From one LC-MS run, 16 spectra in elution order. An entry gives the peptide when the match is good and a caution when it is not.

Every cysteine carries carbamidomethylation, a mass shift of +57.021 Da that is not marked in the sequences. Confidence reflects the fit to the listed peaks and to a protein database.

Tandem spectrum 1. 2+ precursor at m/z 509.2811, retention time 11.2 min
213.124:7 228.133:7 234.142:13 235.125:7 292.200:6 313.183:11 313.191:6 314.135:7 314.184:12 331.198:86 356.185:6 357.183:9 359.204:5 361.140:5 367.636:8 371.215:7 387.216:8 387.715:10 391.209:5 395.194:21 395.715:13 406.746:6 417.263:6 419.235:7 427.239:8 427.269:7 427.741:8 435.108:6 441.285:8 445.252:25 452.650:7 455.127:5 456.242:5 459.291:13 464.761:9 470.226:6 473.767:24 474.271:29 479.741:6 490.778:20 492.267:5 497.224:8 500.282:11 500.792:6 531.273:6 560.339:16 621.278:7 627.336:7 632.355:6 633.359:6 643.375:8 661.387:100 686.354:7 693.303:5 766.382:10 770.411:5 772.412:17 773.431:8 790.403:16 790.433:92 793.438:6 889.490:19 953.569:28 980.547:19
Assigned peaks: 228.133: b2 | 331.198: y6²⁺ | 357.183: b3 | 395.715: y7²⁺ | 445.252: y8²⁺ | 500.282: parent-H2O²⁺ | 643.375: y6-H2O | 661.387: y6 | 770.411: b7 | 772.412: y7-H2O | 790.433: y7 | 889.490: y8
Peptide call: QVEKDLGTK (85%)

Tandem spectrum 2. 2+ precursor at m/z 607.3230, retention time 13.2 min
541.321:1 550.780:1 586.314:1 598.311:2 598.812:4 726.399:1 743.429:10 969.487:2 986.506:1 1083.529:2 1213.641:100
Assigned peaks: 541.321: y4-NH3 | 550.780: y9²⁺ | 598.311: parent-H2O²⁺ | 598.812: parent-NH3²⁺ | 726.399: y6-NH3 | 743.429: y6 | 969.487: y8-NH3 | 986.506: y8 | 1083.529: y9-NH3 | 1213.641: parent
Peptide call: INQDGQLNRR (90%)

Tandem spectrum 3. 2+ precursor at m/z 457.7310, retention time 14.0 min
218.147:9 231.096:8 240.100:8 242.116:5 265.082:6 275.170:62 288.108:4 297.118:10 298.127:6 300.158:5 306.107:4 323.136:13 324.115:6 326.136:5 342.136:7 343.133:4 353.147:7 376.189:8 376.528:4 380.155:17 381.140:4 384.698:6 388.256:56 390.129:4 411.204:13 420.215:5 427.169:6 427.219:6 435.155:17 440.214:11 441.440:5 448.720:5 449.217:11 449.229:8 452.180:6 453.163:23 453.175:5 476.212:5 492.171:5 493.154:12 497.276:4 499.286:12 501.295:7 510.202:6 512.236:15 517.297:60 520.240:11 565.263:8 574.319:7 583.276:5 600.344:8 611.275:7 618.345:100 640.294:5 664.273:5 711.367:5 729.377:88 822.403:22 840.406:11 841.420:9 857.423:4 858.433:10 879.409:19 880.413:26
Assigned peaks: 218.147: y2 | 231.096: TE internal | 275.170: y3 | 297.118: b3 | 380.155: b4-H2O | 381.140: b4-NH3 | 388.256: y4 | 420.215: y8-H2O²⁺ | 448.720: parent-H2O²⁺ | 449.217: parent-NH3²⁺ | 499.286: y5-H2O | 517.297: y5 | 600.344: y6-H2O | 618.345: y6 | 640.294: b6 | 729.377: y7-NH3 | 840.406: y8-NH3 | 857.423: y8
Peptide call: GE[Dehydrated]QTEIGAK (85%)

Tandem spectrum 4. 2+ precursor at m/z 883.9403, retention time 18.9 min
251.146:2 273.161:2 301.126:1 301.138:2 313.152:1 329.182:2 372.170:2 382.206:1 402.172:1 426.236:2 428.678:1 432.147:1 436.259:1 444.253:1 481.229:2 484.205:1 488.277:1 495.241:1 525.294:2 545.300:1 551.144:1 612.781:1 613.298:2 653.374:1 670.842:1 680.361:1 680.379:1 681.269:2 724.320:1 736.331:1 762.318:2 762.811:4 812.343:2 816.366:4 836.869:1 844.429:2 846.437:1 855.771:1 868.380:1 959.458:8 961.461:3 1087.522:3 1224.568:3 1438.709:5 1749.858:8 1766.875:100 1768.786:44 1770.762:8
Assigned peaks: 329.182: b4 | 444.253: y4 | 525.294: b6-H2O | 545.300: y5 | 612.781: y11²⁺ | 680.379: b7 | 844.429: y8 | 846.437: y16-H2O²⁺ | 959.458: y9 | 1087.522: y10 | 1224.568: y11 | 1438.709: y13 | 1766.875: parent
Peptide call: GTAVTLHQN[Deamidated]GQNTTAPR (85%)

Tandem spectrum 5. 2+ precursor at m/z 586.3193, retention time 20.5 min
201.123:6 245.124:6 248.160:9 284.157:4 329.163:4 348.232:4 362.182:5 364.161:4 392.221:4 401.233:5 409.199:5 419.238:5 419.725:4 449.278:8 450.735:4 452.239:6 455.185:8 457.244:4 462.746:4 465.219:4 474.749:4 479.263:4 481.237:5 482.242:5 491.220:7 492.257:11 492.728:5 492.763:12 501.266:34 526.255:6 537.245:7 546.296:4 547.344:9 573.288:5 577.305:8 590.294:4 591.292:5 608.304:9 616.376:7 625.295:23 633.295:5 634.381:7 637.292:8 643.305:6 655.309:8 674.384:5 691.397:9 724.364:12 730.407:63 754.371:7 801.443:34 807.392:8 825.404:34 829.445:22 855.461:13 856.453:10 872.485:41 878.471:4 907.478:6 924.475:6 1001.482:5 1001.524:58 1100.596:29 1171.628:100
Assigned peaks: none made
Peptide call: no reliable match

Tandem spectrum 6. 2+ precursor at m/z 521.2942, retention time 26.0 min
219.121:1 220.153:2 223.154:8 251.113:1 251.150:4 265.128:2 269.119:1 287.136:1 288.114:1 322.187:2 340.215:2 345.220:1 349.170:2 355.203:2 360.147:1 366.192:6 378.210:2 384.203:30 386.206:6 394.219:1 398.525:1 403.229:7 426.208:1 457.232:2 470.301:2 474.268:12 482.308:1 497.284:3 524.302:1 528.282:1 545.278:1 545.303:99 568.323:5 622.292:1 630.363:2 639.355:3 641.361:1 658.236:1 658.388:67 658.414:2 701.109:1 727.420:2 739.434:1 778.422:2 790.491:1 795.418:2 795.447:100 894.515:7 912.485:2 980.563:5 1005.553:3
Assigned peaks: 223.154: HI-CO internal | 251.150: HI internal | 287.136: y2-NH3 | 322.187: HIA internal | 366.192: b3-H2O | 384.203: b3 | 386.206: y3-NH3 | 403.229: y3 | 474.268: y4 | 497.284: b4 | 528.282: y5-NH3 | 545.303: y5 | 568.323: b5 | 639.355: b6 | 641.361: y6-NH3 | 658.388: y6 | 778.422: y7-NH3 | 795.447: y7 | 894.515: y8
Peptide call: FVHIAAVER (99%)

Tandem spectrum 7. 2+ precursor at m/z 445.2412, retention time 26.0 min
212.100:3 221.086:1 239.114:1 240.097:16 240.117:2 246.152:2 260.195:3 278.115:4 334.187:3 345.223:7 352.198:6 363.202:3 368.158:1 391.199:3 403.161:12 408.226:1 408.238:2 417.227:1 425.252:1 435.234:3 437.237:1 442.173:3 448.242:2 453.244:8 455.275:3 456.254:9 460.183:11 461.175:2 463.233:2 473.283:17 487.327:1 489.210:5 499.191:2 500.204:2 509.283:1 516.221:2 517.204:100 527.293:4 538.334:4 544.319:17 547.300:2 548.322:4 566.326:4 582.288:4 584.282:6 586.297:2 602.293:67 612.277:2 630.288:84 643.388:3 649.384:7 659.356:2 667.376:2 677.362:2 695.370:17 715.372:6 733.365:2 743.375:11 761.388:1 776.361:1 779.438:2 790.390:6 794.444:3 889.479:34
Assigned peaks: 212.100: a2 | 240.097: b2 | 260.195: y2 | 278.115: YGG internal | 391.199: YGGL internal | 403.161: b3 | 442.173: b4-H2O | 460.183: b4 | 487.327: y5 | 489.210: a5 | 499.191: b5-H2O | 517.204: b5 | 602.293: a6 | 612.277: b6-H2O | 630.288: b6 | 743.375: b7 | 889.479: parent
Peptide call: QE[Dehydrated]YGGLIK (50%)

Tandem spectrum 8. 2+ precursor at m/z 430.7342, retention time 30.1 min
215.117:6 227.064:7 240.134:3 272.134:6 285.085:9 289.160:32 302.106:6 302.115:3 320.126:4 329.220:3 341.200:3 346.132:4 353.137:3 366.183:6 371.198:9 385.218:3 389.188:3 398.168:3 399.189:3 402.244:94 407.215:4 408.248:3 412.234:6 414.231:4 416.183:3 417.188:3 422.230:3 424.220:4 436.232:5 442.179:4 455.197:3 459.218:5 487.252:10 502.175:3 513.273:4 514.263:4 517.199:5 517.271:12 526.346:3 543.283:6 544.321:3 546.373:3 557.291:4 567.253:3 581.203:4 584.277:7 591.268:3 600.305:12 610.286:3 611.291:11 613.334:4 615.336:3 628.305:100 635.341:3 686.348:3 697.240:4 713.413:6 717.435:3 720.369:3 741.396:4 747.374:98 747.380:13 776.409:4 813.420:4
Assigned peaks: 215.117: y2-NH3 | 272.134: y3-NH3 | 289.160: y3 | 385.218: y4-NH3 | 402.244: y4 | 459.218: b4 | 517.271: y5 | 600.305: y6 | 686.348: b7 | 747.380: y7
Peptide call: LFT[Dehydrated]DIGGR (90%)

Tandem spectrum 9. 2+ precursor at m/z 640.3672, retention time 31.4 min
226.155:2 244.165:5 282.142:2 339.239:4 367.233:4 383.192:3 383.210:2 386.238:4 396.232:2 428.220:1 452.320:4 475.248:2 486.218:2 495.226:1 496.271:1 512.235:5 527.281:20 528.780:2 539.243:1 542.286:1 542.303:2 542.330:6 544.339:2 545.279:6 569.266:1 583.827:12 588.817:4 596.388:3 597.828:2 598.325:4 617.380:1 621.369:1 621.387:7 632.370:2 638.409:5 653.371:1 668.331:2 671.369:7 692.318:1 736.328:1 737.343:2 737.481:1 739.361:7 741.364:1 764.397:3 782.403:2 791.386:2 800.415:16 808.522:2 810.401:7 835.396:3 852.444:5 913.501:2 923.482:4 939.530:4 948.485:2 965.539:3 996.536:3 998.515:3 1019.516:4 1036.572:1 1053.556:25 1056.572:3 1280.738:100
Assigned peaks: 226.155: y2-H2O | 244.165: y2 | 339.239: a4 | 367.233: b4 | 383.192: GT[Dehydrated]IE internal | 386.238: y4 | 527.281: y11²⁺ | 542.330: y6 | 583.827: y12²⁺ | 653.371: y7-H2O | 671.369: y7 | 782.403: y8-H2O | 800.415: y8 | 913.501: y9 | 965.539: b10 | 996.536: y10 | 1036.572: b11 | 1053.556: y11
Peptide call: IIGT[Dehydrated]IEEGVAAPK (90%)

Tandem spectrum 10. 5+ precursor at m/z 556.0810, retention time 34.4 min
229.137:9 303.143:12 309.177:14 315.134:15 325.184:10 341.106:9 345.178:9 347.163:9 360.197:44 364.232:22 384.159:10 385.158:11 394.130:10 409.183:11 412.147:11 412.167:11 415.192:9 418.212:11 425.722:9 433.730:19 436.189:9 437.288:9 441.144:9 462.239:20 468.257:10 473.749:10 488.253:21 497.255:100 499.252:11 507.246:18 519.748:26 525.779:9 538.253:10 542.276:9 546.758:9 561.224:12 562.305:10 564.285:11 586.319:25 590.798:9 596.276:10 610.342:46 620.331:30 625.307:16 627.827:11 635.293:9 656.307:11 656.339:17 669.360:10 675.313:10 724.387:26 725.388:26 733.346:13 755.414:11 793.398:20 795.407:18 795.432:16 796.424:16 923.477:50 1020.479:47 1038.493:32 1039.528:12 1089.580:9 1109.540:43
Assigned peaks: 325.184: LGPG internal | 360.197: y3 | 364.232: LLH internal | 409.183: b8²⁺ | 433.730: y8²⁺ | 462.239: y9²⁺ | 488.253: CTLL internal | 497.255: y4 | 519.748: y10²⁺ | 546.758: y11-NH3²⁺ | 561.224: PGYAN[Deamidated]G internal | 590.798: b11²⁺ | 610.342: y5 | 656.339: PACTLL internal | 724.387: y6 | 795.432: y7 | 923.477: y9 | 1038.493: y10 | 1109.540: y11
Peptide call: MAGKPACTLLHLGPGYAN[Deamidated]GAANLHNAR (90%)

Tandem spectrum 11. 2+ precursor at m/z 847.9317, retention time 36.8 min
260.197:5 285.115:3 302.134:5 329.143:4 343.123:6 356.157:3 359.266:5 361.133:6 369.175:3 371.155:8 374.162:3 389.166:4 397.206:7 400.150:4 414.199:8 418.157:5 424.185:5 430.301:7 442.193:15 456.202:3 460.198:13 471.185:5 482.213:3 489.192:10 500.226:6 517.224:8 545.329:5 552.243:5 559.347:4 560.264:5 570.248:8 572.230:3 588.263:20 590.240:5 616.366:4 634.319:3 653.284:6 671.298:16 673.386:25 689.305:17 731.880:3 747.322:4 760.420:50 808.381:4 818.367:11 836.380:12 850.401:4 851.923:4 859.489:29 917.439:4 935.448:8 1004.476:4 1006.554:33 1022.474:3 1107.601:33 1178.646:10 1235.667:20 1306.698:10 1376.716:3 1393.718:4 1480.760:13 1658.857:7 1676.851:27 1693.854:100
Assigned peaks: 260.197: y2 | 302.134: b3 | 359.266: y3 | 361.133: DSSA internal | 371.155: b4-H2O | 389.166: b4 | 430.301: y4 | 442.193: b5-H2O | 460.198: b5 | 517.224: b6 | 545.329: y5 | 560.264: a7 | 570.248: b7-H2O | 588.263: b7 | 616.366: y6 | 671.298: b8-H2O | 673.386: y7 | 689.305: b8 | 731.880: y16-H2O²⁺ | 760.420: y8 | 808.381: a9 | 818.367: b9-H2O | 836.380: b9 | 859.489: y9 | 917.439: b10-H2O | 935.448: b10 | 1004.476: b11-H2O | 1006.554: y10 | 1022.474: b11 | 1107.601: y11 | 1178.646: y12 | 1235.667: y13 | 1306.698: y14 | 1376.716: y15-NH3 | 1393.718: y15 | 1480.760: y16
Peptide call: VDSSAGATFVSGADAVIK (99%)

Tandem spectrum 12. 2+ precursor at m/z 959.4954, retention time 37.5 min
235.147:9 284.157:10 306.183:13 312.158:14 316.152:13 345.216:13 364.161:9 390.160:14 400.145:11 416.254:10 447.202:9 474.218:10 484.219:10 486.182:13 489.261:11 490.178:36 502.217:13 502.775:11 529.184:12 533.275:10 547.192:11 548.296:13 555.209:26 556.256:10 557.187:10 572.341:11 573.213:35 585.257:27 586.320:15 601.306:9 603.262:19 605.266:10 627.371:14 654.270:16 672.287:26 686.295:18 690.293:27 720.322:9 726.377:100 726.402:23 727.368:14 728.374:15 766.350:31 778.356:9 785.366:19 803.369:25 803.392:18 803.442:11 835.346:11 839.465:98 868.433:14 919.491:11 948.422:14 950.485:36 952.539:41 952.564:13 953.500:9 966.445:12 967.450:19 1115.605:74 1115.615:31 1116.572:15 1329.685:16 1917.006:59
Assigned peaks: 316.152: b3 | 345.216: y3 | 474.218: a5 | 489.261: y5 | 502.217: b5 | 585.257: b6-H2O | 586.320: y6 | 603.262: b6 | 686.295: b7-H2O | 726.377: y8 | 785.366: b8-H2O | 803.369: b8 | 839.465: y9 | 948.422: b9-H2O | 950.485: parent-H2O²⁺ | 952.539: y10 | 966.445: b9 | 1115.605: y11
Peptide call: ISDADTTVYILGT[Dehydrated]PGSTPK (85%)

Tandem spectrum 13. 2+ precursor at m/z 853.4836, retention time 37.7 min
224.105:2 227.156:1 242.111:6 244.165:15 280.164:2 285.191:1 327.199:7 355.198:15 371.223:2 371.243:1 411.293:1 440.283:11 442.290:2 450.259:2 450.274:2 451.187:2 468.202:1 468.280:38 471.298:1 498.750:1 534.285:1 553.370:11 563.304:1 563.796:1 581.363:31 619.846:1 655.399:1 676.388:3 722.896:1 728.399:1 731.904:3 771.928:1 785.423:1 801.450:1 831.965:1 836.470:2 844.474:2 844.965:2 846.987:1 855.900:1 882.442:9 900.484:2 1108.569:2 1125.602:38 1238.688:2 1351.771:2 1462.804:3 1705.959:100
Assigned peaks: 224.105: b3-H2O | 242.111: b3 | 244.165: y2 | 355.198: b4 | 440.283: a5 | 450.274: b5-H2O | 468.280: b5 | 553.370: a6 | 563.304: y10²⁺ | 581.363: b6 | 619.846: y11²⁺ | 676.388: y12²⁺ | 722.896: b14-H2O²⁺ | 728.399: y6 | 731.904: b14²⁺ | 771.928: b15-NH3²⁺ | 844.474: parent-H2O²⁺ | 844.965: parent-NH3²⁺ | 900.484: y8 | 1108.569: y10-NH3 | 1125.602: y10 | 1238.688: y11 | 1351.771: y12 | 1462.804: b14 | 1705.959: parent
Peptide call: PSGILIPQTAVNRDPK (90%)

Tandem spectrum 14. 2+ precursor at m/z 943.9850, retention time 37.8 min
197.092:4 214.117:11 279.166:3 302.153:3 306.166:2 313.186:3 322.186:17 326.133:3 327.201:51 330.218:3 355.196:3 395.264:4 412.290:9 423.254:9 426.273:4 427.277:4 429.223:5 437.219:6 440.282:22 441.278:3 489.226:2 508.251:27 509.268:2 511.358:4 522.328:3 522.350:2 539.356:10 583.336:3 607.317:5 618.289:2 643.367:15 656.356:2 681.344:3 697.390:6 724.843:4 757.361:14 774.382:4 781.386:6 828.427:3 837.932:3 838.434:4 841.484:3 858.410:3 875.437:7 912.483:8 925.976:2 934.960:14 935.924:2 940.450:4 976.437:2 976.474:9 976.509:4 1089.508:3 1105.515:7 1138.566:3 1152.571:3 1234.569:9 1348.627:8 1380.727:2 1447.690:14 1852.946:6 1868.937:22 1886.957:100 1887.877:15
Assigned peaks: 197.092: b2-NH3 | 214.117: b2 | 322.186: y2 | 327.201: b3 | 412.290: a4 | 423.254: b4-NH3 | 429.223: y8-H2O²⁺ | 437.219: y3 | 440.282: b4 | 508.251: y4 | 511.358: a5 | 522.328: b5-NH3 | 539.356: b5 | 607.317: y5 | 774.382: y7-H2O | 828.427: y15-H2O²⁺ | 858.410: y8-NH3 | 875.437: y8 | 934.960: parent-H2O²⁺ | 976.474: y9 | 1105.515: y10 | 1152.571: b11 | 1234.569: y11 | 1348.627: y12 | 1447.690: y13 | 1886.957: parent
Peptide call: VNLIVNEETT[Dehydrated]GQVADFR (55%)

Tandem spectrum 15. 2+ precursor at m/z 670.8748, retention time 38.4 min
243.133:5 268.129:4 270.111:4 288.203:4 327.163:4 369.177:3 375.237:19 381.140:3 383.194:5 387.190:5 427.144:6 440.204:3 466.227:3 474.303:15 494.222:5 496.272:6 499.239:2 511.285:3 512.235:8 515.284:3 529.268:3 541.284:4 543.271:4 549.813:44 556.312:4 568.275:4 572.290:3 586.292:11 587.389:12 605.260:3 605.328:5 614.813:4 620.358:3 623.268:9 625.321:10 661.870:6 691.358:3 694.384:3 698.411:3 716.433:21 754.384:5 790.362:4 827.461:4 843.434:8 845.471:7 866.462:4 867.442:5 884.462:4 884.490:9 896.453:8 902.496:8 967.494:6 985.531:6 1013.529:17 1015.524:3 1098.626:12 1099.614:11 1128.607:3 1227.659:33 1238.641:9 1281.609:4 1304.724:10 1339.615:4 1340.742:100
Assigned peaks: 243.133: b2 | 270.111: T[Dehydrated]GE internal | 288.203: y2 | 375.237: y3 | 383.194: ELT[Dehydrated]G internal | 474.303: y4 | 496.272: b5 | 549.813: y10²⁺ | 587.389: y5 | 605.328: y11-H2O²⁺ | 625.321: b6 | 661.870: parent-H2O²⁺ | 716.433: y6 | 827.461: y7-H2O | 845.471: y7 | 867.442: b8 | 884.490: y8-H2O | 902.496: y8 | 985.531: y9 | 1098.626: y10 | 1227.659: y11 | 1340.742: parent
Peptide call: LELT[Dehydrated]GEEIVSIR (85%)

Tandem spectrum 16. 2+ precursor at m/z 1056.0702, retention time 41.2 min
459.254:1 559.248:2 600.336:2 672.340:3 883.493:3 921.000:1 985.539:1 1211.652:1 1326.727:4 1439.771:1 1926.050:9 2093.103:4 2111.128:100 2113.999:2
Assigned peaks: 559.248: b5 | 672.340: b6 | 985.539: b9 | 1326.727: y12 | 1926.050: y17 | 2111.128: parent
Peptide call: GQPEFLIVTPGVRPEWSAK (90%)

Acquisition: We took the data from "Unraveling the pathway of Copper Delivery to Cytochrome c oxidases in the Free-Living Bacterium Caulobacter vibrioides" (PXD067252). The origin of the sample is Caulobacter vibrioides NA1000. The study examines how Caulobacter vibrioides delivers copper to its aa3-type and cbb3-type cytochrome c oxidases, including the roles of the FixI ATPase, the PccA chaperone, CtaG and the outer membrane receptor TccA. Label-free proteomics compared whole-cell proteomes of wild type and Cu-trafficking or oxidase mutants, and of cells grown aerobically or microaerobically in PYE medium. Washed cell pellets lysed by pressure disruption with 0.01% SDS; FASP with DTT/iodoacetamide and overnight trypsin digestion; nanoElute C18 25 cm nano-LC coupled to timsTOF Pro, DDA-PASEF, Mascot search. Recorded for this sample: strain: NA1000; material: whole cells. Cleavage enzyme: trypsin. MS/MS acquired on timsTOF Pro.